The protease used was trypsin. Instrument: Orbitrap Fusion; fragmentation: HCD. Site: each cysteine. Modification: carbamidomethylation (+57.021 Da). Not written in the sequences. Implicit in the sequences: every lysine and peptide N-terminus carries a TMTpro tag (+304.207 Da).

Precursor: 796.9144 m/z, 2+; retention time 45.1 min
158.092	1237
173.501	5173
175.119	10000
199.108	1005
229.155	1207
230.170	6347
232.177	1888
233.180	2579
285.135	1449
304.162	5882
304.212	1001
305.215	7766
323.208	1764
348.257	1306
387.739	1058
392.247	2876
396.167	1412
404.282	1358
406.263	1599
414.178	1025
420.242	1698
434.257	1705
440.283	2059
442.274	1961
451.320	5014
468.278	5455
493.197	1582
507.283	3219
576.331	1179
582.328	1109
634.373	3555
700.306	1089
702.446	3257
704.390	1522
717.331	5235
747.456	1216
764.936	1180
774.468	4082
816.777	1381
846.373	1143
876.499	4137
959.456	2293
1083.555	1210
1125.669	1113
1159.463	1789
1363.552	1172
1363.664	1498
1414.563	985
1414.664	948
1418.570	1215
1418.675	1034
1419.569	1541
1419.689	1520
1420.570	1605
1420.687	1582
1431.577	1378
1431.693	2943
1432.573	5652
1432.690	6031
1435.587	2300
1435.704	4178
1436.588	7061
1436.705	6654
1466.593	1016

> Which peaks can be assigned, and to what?
y1-NH3: 158.092
y1: 175.119
y2: 304.162
intact tag: 305.215
b1: 392.247
internal EHF-H2O: 396.167
internal EHF: 414.178
b6²⁺: 507.283
b3: 634.373
y5-NH3: 700.306
y5: 717.331
b4: 747.456
y6: 846.373
b5: 876.499
y7: 959.456

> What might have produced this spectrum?
SIELEHFEER
Probability correct: 99%

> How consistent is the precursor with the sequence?
Taking 796.9156 as the calculated m/z, the error equals -1.5 ppm.